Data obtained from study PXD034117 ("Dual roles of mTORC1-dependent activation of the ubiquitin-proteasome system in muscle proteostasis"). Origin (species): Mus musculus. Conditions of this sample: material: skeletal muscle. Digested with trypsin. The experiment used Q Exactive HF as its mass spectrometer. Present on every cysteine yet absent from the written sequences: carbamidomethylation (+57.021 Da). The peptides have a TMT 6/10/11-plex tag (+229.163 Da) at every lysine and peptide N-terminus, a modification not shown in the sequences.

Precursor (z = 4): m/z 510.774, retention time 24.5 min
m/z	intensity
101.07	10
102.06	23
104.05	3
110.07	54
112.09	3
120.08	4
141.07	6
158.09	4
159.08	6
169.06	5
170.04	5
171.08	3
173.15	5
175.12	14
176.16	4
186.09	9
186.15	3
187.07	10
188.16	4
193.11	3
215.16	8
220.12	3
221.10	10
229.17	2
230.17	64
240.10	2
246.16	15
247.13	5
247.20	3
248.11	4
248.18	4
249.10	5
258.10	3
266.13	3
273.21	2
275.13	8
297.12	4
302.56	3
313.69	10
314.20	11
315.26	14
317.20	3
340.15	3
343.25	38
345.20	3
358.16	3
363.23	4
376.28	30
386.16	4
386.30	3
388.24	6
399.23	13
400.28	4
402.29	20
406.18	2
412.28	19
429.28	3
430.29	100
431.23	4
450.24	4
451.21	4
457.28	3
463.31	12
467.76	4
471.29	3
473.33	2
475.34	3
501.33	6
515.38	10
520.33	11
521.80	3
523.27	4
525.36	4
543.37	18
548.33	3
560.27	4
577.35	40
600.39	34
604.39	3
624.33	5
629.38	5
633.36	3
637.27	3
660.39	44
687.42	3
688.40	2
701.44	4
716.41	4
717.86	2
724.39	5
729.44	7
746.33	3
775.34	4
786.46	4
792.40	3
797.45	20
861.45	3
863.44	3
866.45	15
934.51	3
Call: LSIGEGQQHHM[Oxidation]GGSK
Reliability: 99%
Calculated mass: 2039.0624 Da
Share of listed intensity explained: 70%
Backbone bonds with an ion: 12 of 14
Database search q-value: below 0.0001
Protein: Fibrinogen gamma chain (Fgg, Q8VCM7)
Position in protein: 417-431
Taxon: Mus musculus
Interpreted peaks:
mz,ion
430.29,b2
230.17,cleaved tag
110.07,imm H
660.39,y5-CH4SO
577.35,y4
343.25,b1
600.39,b4
376.28,y1
102.06,imm E
402.29,a2
797.45,y6-CH4SO
412.28,b2-H2O
543.37,b3
315.26,a1
399.23,y6-CH4SO^2
463.31,y2
520.33,y3
515.38,a3
101.07,imm Q
187.07,int GE
186.09,int GQ
275.13,int HH
729.44,b5
159.08,int GE-CO
247.13,int HH-CO
169.06,int GE-H2O
724.39,y5
158.09,int GQ-CO
525.36,b3-H2O
431.23,y6^2
451.21,int GQQH
701.44,a5
786.46,b6
104.05,imm M
861.45,y6
934.51,y7-CH4SO
266.13,int QH